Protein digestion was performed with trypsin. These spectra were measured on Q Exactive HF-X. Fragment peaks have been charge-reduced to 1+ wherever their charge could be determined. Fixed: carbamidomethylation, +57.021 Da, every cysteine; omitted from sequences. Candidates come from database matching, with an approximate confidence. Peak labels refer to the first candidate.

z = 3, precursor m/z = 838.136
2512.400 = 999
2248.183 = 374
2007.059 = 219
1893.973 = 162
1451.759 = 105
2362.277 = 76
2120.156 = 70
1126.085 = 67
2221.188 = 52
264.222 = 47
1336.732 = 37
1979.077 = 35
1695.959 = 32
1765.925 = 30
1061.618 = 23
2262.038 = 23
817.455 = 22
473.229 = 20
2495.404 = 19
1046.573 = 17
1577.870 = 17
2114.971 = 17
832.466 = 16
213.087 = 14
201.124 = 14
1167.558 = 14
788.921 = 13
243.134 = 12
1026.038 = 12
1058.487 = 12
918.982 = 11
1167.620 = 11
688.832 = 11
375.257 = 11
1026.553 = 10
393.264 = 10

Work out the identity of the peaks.
2512.400,precursor
2007.059,b19
1893.973,b18
1451.759,b12
2362.277,b22
2120.156,b20
264.222,y2
1336.732,b11
1979.077,a19
1695.959,y16
1765.925,b16
817.455,b7
832.466,precursor-NH3^3+
918.982,b17^2+
375.257,y3-H2O
393.264,y3

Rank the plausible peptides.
{"IVSR[Label:13C(6)]PEELR[Label:13C(6)]EDDVGTGAGLLEIK[Label:2H(4)]": "99%"}

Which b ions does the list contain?
b7, b11, b12, b16, b17, b18, b19, b20 and b22.

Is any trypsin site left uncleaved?
Count: 0.